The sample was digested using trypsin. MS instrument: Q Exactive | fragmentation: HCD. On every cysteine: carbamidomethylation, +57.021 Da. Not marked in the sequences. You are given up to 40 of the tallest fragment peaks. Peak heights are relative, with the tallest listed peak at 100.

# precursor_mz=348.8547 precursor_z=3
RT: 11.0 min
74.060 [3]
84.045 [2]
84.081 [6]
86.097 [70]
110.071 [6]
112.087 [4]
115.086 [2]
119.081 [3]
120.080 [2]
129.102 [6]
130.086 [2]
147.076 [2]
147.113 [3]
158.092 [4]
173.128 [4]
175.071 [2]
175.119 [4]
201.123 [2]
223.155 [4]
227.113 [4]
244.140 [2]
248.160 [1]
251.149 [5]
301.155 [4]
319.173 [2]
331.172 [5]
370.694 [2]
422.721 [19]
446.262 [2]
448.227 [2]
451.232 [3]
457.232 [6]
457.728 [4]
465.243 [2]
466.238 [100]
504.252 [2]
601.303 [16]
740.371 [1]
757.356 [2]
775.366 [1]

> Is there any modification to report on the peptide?
No, none to report.

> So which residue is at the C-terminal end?
Arginine, R.

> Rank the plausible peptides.
ISSRPGQSGR
Confidence: 0.99

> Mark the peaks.
imm. Q-NH3	84.045
imm. L/I	86.097
imm. R-NH3	112.087
int(SS-CO)	147.076
y1-NH3	158.092
a2	173.128
int(SS)	175.071
y1	175.119
b2	201.123
int(SR)	244.140
y6^2	301.155
y3	319.173
int(SSR)	331.172
y7-NH3^2	370.694
y8^2	422.721
y9-H2O^2	457.232
y9-NH3^2	457.728
y9^2	466.238
y5	504.252
y6	601.303
y7-NH3	740.371

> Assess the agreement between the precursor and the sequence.
Against the calculated m/z of 348.8563, the error is -4.7 ppm.